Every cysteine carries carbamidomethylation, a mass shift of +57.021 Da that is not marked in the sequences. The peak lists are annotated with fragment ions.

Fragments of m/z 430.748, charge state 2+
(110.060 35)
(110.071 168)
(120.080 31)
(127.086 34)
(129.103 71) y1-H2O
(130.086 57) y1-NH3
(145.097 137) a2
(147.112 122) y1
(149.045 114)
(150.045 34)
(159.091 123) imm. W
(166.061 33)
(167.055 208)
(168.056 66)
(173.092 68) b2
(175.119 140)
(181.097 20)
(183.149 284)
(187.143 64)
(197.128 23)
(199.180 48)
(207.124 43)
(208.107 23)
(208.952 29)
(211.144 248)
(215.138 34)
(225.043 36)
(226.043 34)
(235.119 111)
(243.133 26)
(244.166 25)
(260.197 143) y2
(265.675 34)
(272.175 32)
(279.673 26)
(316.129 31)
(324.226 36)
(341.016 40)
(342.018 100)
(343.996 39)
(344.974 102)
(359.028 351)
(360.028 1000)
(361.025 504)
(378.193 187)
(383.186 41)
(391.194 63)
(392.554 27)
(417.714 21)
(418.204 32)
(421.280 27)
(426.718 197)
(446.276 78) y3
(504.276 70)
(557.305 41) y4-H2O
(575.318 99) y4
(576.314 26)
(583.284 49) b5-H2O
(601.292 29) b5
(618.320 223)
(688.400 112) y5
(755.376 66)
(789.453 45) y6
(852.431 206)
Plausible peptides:
1) ATLEWLK: 99%
Modified residues: none | Calculated mass: 859.4804 Da | Share of listed intensity explained: 18% | Backbone bonds with an ion: 6 of 6 | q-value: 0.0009 | Observed mass: 859.481 Da

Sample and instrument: Protease: trypsin. Fragmentation: HCD; instrument: Q Exactive.